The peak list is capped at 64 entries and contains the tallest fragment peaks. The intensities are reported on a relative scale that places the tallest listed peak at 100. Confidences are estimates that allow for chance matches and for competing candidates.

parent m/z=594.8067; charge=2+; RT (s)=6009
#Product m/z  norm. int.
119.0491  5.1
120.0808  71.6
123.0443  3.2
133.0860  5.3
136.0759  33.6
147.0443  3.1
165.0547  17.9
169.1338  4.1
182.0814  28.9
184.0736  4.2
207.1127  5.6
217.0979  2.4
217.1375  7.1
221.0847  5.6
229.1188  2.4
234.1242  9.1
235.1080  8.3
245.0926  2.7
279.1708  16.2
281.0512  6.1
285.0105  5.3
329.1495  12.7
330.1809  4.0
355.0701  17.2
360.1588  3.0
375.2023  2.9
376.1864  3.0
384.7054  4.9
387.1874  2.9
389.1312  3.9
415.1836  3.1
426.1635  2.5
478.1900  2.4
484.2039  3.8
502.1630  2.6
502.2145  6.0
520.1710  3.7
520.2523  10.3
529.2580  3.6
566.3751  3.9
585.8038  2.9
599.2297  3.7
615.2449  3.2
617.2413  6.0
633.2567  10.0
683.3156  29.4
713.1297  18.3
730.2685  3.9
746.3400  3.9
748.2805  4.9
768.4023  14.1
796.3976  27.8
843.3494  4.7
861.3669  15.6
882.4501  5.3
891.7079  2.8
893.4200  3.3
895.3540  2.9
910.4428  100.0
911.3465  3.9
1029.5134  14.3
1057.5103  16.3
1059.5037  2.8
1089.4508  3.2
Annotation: 120.0808 -> Imm-F; 136.0759 -> Imm-Y; 279.1708 -> y_2; 375.2023 -> y_3-H2O; 376.1864 -> y_3-NH3; 520.2523 -> b_4; 529.2580 -> b_8++; 585.8038 -> precursor-H2O++; 683.3156 -> b_5; 768.4023 -> a_6; 796.3976 -> b_6; 882.4501 -> a_7; 893.4200 -> b_7-NH3; 910.4428 -> b_7; 1029.5134 -> a_8; 1057.5103 -> b_8
Suggested sequence: YRAEYINFL
How sure: very strong
Other candidates: none in contention
Modifications: none
Formula: C57H81N13O15
Explained intensity: 55%
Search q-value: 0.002
Source protein: Probable ATP-dependent RNA helicase DDX60-like (DDX60L, Q5H9U9)
Species: Homo sapiens
Order not fixed by the main ion series: Y1-E4

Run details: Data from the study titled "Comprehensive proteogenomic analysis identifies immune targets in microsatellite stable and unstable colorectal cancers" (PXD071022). Sample species: Homo sapiens. Recorded for this sample: material: primary tumor tissue (colon); clinical group: colorectal adenocarcinoma; extract: HLA class I peptides (W6/32 immunoprecipitation). Protease treatment was omitted before the peptides were measured. MS/MS acquired on Orbitrap Ascend.